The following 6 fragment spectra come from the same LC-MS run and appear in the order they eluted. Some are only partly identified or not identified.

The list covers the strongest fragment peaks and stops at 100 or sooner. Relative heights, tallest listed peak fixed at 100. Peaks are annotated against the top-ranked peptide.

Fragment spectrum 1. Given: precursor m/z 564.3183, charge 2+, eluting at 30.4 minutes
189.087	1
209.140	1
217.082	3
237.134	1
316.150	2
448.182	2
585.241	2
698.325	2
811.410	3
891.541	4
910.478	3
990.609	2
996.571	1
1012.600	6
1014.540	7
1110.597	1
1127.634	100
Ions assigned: 1012.600 (y8), 1127.634 (prec)
Peptide: DLNVRRNQL
Estimated confidence: possible, 60%
Next best: DISLNIDKIP - unlikely, 5%
The fragments do not clearly separate these candidates.
Further peaks fit a co-eluting peptide: SEVILHHEY, charge 2, m/z 563.78; its peaks: 217.082 (b2), 316.150 (b3), 448.182 (y3), 585.241 (y4), 698.325 (y5), 811.410 (y6), 910.478 (y7)

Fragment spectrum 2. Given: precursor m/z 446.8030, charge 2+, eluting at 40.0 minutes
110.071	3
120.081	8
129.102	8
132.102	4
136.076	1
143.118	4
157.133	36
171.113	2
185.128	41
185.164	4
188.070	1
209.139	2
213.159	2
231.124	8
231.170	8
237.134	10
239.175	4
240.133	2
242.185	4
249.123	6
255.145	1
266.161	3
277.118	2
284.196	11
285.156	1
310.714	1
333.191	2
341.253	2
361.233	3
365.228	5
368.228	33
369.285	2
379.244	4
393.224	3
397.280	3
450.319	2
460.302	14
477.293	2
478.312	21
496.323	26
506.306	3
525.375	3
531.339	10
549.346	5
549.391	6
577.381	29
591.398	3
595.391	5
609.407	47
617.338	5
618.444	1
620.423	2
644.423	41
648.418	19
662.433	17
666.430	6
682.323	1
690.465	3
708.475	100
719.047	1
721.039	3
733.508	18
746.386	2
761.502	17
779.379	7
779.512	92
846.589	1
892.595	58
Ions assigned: 132.102 (y1 +L), 231.170 (y2 +V), 368.228 (y3 +H), 496.323 (y4 +K), 609.407 (y5 +L), 708.475 (y6 +V), 779.512 (y7 +A), 185.128 (b2 +LA), 284.196 (b3 +V), 397.280 (b4 +L), 525.375 (b5 +K), 662.433 (b6 +H), 761.502 (b7 +V), 213.159 (y2-H2O), 478.312 (y4-H2O), 644.423 (b6-H2O), 157.133 (a2), 369.285 (a4), 733.508 (a7), 892.595 (prec), 143.118 (internal-AV-CO), 171.113 (internal-AV), 209.139 (internal-HV-CO), 237.134 (internal-HV), 242.185 (internal-LK), 266.161 (internal-KH), 341.253 (internal-VLK), 365.228 (internal-KHV), 379.244 (internal-LKH), 110.071 (H immonium)
Peptide: LAVLKHVL
Estimated confidence: confident, 99%
Explained intensity: 76%
Organism: Homo sapiens

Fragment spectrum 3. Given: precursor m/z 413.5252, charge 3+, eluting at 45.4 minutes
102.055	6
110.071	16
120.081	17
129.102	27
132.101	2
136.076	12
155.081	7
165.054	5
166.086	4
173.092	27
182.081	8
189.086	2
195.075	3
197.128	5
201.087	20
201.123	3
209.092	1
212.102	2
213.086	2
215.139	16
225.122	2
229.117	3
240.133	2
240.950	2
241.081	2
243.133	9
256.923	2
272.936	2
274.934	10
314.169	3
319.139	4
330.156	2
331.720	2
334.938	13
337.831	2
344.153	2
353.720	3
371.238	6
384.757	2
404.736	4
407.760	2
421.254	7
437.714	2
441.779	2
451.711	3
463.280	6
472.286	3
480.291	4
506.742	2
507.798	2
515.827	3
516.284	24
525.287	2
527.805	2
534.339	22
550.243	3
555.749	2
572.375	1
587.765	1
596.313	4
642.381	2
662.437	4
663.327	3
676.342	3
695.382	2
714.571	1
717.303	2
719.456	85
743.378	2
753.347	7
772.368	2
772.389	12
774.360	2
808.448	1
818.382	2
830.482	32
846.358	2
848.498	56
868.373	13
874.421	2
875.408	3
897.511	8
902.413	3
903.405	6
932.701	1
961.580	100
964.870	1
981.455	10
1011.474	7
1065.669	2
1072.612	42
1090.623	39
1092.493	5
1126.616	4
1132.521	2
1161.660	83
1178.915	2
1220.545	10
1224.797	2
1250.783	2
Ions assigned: 182.081 (y1 +Y), 319.139 (y2 +H), 753.347 (y5 +RFM), 868.373 (y6 +D), 981.455 (y7 +L), 555.749 (y8++ +E), 1092.493 (y8-H2O), 241.081 (b2-NH3), 902.413 (b7-H2O), 903.405 (b7-NH3), 451.711 (b7-H2O++), 102.055 (E immonium), 110.071 (H immonium), 120.081 (F immonium), 136.076 (Y immonium)
Peptide: QELDRFMHY
Estimated confidence: probable, 90%
Explained intensity: 12%
Organism: Homo sapiens

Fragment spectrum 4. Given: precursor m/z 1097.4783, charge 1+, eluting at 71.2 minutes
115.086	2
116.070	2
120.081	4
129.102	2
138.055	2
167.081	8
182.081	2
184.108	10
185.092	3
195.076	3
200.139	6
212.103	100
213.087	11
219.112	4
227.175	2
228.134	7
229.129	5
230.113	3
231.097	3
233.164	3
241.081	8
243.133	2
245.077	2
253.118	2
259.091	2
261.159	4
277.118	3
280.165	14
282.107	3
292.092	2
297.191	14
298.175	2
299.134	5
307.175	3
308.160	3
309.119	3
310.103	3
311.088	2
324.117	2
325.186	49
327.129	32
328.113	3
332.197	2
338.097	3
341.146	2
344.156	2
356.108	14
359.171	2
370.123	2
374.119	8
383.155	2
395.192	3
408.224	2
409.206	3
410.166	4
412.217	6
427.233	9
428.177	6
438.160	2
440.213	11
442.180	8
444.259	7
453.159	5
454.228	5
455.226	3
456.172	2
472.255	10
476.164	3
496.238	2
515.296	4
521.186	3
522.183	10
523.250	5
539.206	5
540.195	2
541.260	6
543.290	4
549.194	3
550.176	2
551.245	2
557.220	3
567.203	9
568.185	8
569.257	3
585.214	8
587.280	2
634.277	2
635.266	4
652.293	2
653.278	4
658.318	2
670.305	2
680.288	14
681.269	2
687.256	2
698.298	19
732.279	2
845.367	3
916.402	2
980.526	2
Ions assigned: 182.081 (y1 +Y), 253.118 (y2 +A), 259.091 (b2 +EE), 374.119 (b3 +D), 585.214 (b5 +PN), 698.298 (b6 +I), 845.367 (b7 +F), 916.402 (b8 +A), 453.159 (b4-H2O), 567.203 (b5-H2O), 568.185 (b5-NH3), 680.288 (b6-H2O), 681.269 (b6-NH3), 231.097 (a2), 557.220 (a5), 670.305 (a6), 120.081 (F immonium)
Peptide: EEDPNIFAY
Estimated confidence: probable, 90%
Explained intensity: 16%
Organism: Homo sapiens

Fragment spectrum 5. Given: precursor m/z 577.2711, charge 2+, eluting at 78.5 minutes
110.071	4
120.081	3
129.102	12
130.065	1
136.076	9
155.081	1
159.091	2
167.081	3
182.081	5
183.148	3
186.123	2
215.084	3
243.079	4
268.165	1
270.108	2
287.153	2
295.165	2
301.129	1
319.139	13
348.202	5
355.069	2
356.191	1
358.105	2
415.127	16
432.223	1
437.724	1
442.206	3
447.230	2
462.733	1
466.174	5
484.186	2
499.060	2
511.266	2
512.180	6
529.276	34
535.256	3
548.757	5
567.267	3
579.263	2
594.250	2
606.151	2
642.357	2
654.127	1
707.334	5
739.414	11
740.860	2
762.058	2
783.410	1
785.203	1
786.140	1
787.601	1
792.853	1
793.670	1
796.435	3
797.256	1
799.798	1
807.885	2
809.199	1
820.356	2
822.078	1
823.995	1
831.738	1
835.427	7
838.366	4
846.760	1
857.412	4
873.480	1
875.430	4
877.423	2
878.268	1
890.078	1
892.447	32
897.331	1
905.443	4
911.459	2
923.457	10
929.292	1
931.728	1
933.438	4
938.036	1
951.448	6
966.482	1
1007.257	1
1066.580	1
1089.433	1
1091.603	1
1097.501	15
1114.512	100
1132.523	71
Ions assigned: 182.081 (y1 +Y), 319.139 (y2 +H), 432.223 (y3 +L), 529.276 (y4 +P), 642.357 (y5 +L), 739.414 (y6 +P), 796.435 (y7 +G), 911.459 (y8 +D), 243.079 (b2 +(-17.03)-QM), 358.105 (b3 +D), 415.127 (b4 +G), 512.180 (b5 +P), 301.129 (y2-H2O), 511.266 (y4-H2O), 447.230 (y8-H2O++), 215.084 (a2), 484.186 (a5), 268.165 (internal-GPL), 270.108 (internal-DGP), 348.202 (internal-PLH), 110.071 (H immonium), 136.076 (Y immonium)
Peptide: (-17.03)-QMDGPLPLHY
Estimated confidence: confident, 99%
Explained intensity: 26%
Organism: Homo sapiens

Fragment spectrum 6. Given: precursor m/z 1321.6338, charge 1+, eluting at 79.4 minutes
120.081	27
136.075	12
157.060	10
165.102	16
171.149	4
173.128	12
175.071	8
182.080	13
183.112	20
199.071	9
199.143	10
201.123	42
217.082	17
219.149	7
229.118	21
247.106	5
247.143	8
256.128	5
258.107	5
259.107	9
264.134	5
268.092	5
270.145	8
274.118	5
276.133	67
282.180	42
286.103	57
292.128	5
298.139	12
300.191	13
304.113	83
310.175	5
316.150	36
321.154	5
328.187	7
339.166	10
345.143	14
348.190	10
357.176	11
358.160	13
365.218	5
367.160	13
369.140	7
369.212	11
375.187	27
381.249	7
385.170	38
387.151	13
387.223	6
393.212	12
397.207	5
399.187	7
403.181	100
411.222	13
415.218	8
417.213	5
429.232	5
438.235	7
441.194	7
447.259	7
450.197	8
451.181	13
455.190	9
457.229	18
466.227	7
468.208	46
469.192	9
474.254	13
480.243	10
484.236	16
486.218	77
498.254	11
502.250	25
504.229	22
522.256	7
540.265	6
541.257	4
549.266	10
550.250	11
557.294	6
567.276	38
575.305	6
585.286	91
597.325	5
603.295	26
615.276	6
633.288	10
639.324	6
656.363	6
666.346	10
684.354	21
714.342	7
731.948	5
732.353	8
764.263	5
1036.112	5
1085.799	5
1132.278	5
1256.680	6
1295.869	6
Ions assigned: 182.080 (y1 +Y), 345.143 (y2 +Y), 175.071 (b2 +SS), 304.113 (b3 +E), 403.181 (b4 +V), 502.250 (b5 +V), 603.295 (b6 +T), 455.190 (y3-H2O), 484.236 (b5-H2O), 585.286 (b6-H2O), 684.354 (b7-H2O), 375.187 (a4), 474.254 (a5), 575.305 (a6), 282.180 (internal-VVT-H2O), 298.139 (internal-SEV-H2O), 300.191 (internal-VVT), 310.175 (internal-EVV-H2O), 316.150 (internal-SEV), 328.187 (internal-EVV), 348.190 (internal-TVF), 415.218 (internal-SEVV), 429.232 (internal-EVVT), 447.259 (internal-VTVF), 120.081 (F immonium), 136.075 (Y immonium)
Peptide: SSEVVTVFQYY
Estimated confidence: confident, 99%
Explained intensity: 40%
Organism: Homo sapiens

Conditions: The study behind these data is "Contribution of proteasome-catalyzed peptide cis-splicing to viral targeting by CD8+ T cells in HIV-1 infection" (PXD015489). Material from Homo sapiens was analysed. The study asks whether proteasome-catalyzed peptide cis-splicing generates HLA class I-bound HIV-1 epitopes on infected cells. HLA-I peptides were immunoprecipitated from HIV-1-infected and uninfected human cell lines (C8166 T cells and CD4.221 single HLA allele transfectants) and sequenced de novo by LC-MS/MS to find spliced viral peptides. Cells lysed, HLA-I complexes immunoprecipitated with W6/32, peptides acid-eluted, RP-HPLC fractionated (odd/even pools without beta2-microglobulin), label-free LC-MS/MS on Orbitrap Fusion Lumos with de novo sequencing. Sample details: strain: C8166; material: T cell line cells; treatment: uninfected; extract: HLA class I-bound peptides (W6/32 immunoprecipitation). The peptides under study were measured in the absence of a protease digestion step. Measurements were performed with Orbitrap Fusion Lumos as the instrument.